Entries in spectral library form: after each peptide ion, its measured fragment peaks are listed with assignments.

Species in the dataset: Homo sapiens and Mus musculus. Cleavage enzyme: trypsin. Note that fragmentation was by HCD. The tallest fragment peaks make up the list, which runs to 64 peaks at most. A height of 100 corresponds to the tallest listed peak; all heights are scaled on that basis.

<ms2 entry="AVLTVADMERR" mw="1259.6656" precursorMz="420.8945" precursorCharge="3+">
<moz>110.0711 112.0870 120.0806 129.1021 130.0862 136.0755 143.1177 147.0769 147.1126 157.1327 159.0924 166.1138 171.0766 171.1125 173.1285 175.0718 175.1187 185.1289 185.1652 187.1438 191.1172 197.1281 201.0869 201.1232 214.0833 215.1388 228.0963 233.1647 246.1087 261.1582 296.1556 296.1968 300.1577 315.1291 331.2185 359.2404 384.1515 389.1880 402.1579 412.2132 422.6783 423.1811 424.7171 438.7208 456.7758 467.2322 472.7467 489.2452 500.2893 523.7708 536.7819 545.7869 563.2813 573.8238 591.3047 595.3212 622.3025 689.3058 760.3386 777.3696 848.4266 859.4083 934.4626 960.4610</moz>
<rel>15 6 37 27 10 15 97 4 14 7 6 5 9 37 18 5 34 5 5 11 10 8 4 8 7 15 10 5 6 4 29 5 5 8 9 6 11 10 10 4 6 8 6 26 4 5 5 53 12 4 11 100 4 6 4 6 8 7 18 9 5 8 5 4</rel>
<ion>"" "Imm-R-17" "" "" "" "" "a2" "" "" "" "" "y2^2+" "" "b2" "int(TV-28)" "" "y1" "" "" "int(LT-28)" "" "int(LT-18)" "" "int(TV)" "" "int(LT)" "" "" "" "" "y4^2+" "" "" "" "y2" "" "" "y6^2+" "" "" "" "" "" "y7^2+" "" "" "" "y8^2+" "" "" "y9-18^2+" "y9^2+" "" "" "y4" "y10^2+" "" "y5-17" "y6-17" "y6" "" "y7-17" "" "y8-17"</ion>
</ms2>
Match confidence: 99%